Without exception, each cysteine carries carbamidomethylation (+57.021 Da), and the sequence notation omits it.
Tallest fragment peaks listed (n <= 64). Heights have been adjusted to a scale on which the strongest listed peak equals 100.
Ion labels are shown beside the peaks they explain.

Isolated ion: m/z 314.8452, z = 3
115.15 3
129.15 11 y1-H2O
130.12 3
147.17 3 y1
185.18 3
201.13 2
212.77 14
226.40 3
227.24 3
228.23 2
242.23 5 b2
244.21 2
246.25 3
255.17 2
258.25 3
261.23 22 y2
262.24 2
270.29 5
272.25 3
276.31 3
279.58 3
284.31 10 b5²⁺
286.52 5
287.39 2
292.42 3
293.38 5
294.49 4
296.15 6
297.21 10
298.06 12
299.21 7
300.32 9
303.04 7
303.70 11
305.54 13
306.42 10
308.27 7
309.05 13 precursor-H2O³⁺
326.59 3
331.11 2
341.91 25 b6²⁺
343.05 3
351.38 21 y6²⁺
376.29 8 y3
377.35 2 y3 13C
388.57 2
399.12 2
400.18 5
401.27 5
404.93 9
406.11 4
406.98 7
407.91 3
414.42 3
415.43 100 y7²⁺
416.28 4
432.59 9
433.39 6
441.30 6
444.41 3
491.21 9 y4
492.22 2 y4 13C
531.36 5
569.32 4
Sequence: IKPLDDNK
Chance of being right: 0.99
Close rivals: none in contention
PTMs: none | Formula: C41H71N11O14 | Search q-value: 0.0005 | Precursor neutral mass: 941.514 Da

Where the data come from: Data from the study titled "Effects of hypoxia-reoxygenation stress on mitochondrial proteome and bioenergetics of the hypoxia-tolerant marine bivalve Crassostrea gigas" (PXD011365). The analysed material came from Magallana gigas. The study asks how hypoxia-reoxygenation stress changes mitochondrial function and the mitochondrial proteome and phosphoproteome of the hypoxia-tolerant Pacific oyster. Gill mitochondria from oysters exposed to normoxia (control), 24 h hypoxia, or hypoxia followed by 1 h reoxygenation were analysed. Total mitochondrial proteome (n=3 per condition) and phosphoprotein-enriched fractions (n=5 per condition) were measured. Recorded for this sample: material: gill mitochondria; extract: phosphoprotein-enriched mitochondrial proteins. The digestion used trypsin. The fragment scans are low resolution (about ±0.5 m/z).